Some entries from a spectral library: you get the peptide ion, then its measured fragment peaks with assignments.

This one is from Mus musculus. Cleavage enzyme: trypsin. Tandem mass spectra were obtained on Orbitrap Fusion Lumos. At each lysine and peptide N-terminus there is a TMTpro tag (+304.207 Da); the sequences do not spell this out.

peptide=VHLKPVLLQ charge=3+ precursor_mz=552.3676
(110.071, 10) immonium H
(120.081, 2)
(147.076, 14) y1
(169.133, 12) int(PV-CO)
(197.128, 12) int(PV)
(230.170, 6)
(260.160, 7) y2
(305.214, 13) cleaved tag
(310.212, 11) int(PVL)
(319.194, 3)
(322.187, 5)
(323.225, 2)
(362.580, 2)
(376.287, 3) a1
(388.288, 14)
(404.283, 19) b1
(423.296, 2) int(PVLL)
(451.319, 6)
(461.304, 6)
(508.341, 2)
(513.346, 5) a2
(541.341, 43) b2
(546.393, 3) int(LK)
(558.358, 6)
(569.365, 3) y5
(574.388, 2)
(626.424, 6) a3
(654.426, 12) b3
(671.448, 4)
(673.340, 2)
(742.512, 3) int(LKPV)
(929.604, 2)
(933.506, 2)
(1058.733, 11) a4
(1086.727, 100) b4
(1183.781, 6) b5
(1254.854, 21) a6
(1282.849, 29) b6
(1367.939, 2) a7
(1395.932, 13) b7
Confidence: very strong

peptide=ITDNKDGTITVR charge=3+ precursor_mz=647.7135
(175.118, 94) y1
(230.169, 48)
(257.160, 11) y2-NH3
(305.214, 40) cleaved tag
(356.134, 12)
(373.161, 24)
(375.234, 13) y3
(388.288, 12)
(390.302, 19) a1
(404.282, 24)
(418.297, 41) b1
(451.319, 29)
(488.224, 16)
(522.357, 18)
(533.324, 19)
(634.372, 47) b3
(642.042, 15)
(761.412, 12) y7
(774.467, 17)
(834.973, 13)
(845.506, 11)
(890.496, 37)
(1134.677, 22)
(1136.612, 13)
(1138.692, 27)
(1140.696, 53)
(1142.626, 10)
(1147.619, 11)
(1151.632, 16)
(1307.755, 31) y9
(1368.715, 12)
(1435.796, 12) b8-H2O
(1453.810, 17) b8
(1523.828, 40) y11
(1618.849, 16)
(1709.947, 11)
(1712.959, 20)
(1763.963, 20)
(1780.988, 100)
(1898.100, 17)
Confidence: very strong

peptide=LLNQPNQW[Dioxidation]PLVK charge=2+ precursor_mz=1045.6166
(135.769, 7)
(157.512, 7)
(187.378, 8)
(192.924, 8)
(193.770, 8)
(219.462, 10)
(230.170, 26)
(232.176, 12)
(263.593, 8)
(268.804, 8)
(305.214, 36) cleaved tag
(328.100, 8)
(340.160, 11) int(NQP)
(390.303, 23) a1
(394.688, 8)
(418.298, 70) b1
(451.319, 79) y1
(531.381, 25) b2
(550.387, 20) y2
(556.421, 10)
(558.229, 12) int(PNQW[Dioxidation])
(645.424, 50) b3
(662.453, 23)
(745.490, 19) a4
(760.524, 100) y4
(773.484, 75) b4
(961.568, 15) y5-NH3
(978.580, 13)
(984.575, 10) b6
(1037.622, 10)
(1112.637, 20) b7
(1157.614, 14)
(1317.748, 43) y8
(1330.711, 14) b8
(1428.789, 12) y9-NH3
(1574.852, 10)
(1622.930, 10)
(1934.080, 12)
Confidence: strong